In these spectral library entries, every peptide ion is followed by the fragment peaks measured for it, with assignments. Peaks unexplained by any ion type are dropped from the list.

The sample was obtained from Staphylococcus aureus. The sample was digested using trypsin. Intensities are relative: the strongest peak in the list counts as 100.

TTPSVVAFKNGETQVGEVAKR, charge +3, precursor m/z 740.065
175.107:48 a(2),
175.120:16 y(1),
185.092:33 b(2)-H2O,
203.102:31 b(2),
266.150:38 internal PSV-H2O,
284.159:35 internal PSV,
303.214:10 y(2),
374.250:13 y(3),
379.730:11 y(7)++,
383.229:17 internal PSVV,
454.266:16 internal PSVVA,
473.320:14 y(4),
494.278:12 y(9)++,
601.338:15 internal PSVVAF,
602.358:17 y(5),
659.384:94 y(6),
672.704:44 y(19)+++,
673.032:72 y(19)+++ isotope,
758.460:31 y(7),
781.921:17 y(14)++,
782.416:26 y(14)++ isotope,
808.933:10 b(16)++,
817.438:35 y(15)++,
817.934:48 y(15)++ isotope,
858.461:10 y(16)-NH3++,
866.975:37 y(16)++,
886.511:17 y(8),
916.501:20 y(17)++,
917.007:29 y(17)++ isotope,
960.022:12 y(18)++,
987.557:15 y(9),
1000.037:14 y(19)-NH3++,
1008.548:51 y(19)++,
1009.044:100 y(19)++ isotope,
1173.631:25 y(11),
1287.666:13 y(12)
Match confidence: 99%